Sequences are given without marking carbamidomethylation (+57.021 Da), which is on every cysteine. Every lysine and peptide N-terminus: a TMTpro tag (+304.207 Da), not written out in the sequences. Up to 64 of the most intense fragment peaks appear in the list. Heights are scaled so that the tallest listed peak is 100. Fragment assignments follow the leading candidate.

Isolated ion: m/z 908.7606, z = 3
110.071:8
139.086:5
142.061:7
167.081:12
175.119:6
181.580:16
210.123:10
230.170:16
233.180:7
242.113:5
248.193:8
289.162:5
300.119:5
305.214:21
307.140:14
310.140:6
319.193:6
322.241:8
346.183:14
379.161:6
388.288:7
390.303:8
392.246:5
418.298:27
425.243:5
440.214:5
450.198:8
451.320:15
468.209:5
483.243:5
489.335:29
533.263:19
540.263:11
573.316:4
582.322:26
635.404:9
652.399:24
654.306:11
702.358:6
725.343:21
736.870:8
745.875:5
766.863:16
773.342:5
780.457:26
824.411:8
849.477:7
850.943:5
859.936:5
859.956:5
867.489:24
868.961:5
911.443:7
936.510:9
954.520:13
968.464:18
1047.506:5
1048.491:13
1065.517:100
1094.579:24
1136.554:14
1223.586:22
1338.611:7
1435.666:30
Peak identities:
110.071  Imm-H
175.119  y1+
242.113  internal-PGS
289.162  y3+
300.119  internal-PDS
305.214  intact tag
310.140  internal-PPD
346.183  y4+
379.161  internal-YQS
390.303  a1+
418.298  b1+
450.198  internal-AYQS
468.209  internal-PPDSA
483.243  y5+
489.335  b2+
533.263  y12++
540.263  y6+
652.399  b3+
654.306  y7+
725.343  y8+
766.863  y17++
780.457  b4+
824.411  y9+
849.477  b5-H2O+
867.489  b5+
911.443  y10+
936.510  b6-H2O+
954.520  b6+
968.464  y11+
1047.506  y12-H2O+
1048.491  y12-NH3+
1065.517  y12+
1094.579  b8-H3PO4+
1136.554  y13+
1223.586  y14+
1338.611  y15+
1435.666  y16+
Ranked matches:
1) IAYQSSAS(+79.97)PPDSAPGSVANGHGGGR	0.98
Modified residues: phosphorylation on S8
Elemental formula: C105[13C]7H176N33[15N]2O42P
Mass error: -0.9 ppm
Intensity explained: 72%
Backbone bonds with an ion: 22 of 24
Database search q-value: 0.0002
Source protein: Ubiquitin-associated protein 2 (Ubap2, Q91VX2)
Observed mass: 2723.260 Da
Order not fixed by the main ion series: A7-S8

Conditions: The sample was obtained from Mus musculus. Sample conditions: material: bone marrow-derived macrophages. The proteins had been digested by trypsin. Note that the data were acquired on Orbitrap Eclipse with HCD fragmentation.